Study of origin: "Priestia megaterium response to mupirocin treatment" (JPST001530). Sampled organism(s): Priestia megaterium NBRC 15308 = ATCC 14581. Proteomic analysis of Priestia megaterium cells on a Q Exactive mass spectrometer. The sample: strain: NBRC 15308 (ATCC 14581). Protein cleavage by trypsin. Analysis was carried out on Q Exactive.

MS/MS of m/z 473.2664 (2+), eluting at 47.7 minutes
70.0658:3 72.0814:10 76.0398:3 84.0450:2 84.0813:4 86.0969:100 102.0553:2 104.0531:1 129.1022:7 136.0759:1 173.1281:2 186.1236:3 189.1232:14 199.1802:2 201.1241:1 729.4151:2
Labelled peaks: 76.04 y1; 189.12 y2; 186.12 b2; 173.13 internal TV-CO; 201.12 internal TV; 72.08 imm. V; 84.05 imm. E-H2O; 84.08 imm. K-NH3; 86.10 imm. L/I; 102.06 imm. E
Assignment: GKTVEELLG [high, 90%]
Elemental formula: C41H72N10O15
Error: +0.4 ppm
Explained intensity: 90%
Bonds covered: 3 of 8
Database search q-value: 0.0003
Protein: Small ribosomal subunit protein uS5 (rpsE, A0A0B6AGQ3)
Residues: 158-166
Taxon: Priestia megaterium
Precursor neutral mass: 944.518 Da